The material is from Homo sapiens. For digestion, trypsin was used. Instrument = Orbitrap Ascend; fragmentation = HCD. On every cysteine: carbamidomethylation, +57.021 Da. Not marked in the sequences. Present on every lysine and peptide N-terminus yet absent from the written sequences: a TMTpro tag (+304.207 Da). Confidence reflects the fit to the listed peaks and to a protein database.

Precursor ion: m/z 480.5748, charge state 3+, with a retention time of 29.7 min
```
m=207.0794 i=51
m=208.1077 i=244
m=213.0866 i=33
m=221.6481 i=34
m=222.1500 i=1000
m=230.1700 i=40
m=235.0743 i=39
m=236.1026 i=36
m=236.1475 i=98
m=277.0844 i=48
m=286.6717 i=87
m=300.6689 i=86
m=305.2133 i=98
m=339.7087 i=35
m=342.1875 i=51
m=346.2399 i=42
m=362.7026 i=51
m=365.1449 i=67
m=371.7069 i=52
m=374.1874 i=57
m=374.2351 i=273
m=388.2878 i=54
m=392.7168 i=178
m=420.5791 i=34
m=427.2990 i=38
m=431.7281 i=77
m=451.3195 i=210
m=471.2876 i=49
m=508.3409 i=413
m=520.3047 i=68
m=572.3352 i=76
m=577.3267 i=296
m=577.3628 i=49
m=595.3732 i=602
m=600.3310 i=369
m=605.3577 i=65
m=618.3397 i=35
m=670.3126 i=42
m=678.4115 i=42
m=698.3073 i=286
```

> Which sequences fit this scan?
S(+79.97)PEM(+15.99)SGK
Probability correct: 0.99
Close rivals: none

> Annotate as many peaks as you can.
  595.3732 y(3)
  508.3409 y(2)
  600.3310 b(3)-H3PO4
  698.3073 b(3)
  451.3195 y(1)
  305.2133 tag ion
  371.7069 y(4)^2+
  362.7026 y(4)-H2O^2+
  577.3628 y(3)-H2O
  471.2876 b(2)-H3PO4
  678.4115 y(4)-CH4SO
  670.3126 a(3)
  339.7087 y(4)-CH4SO^2+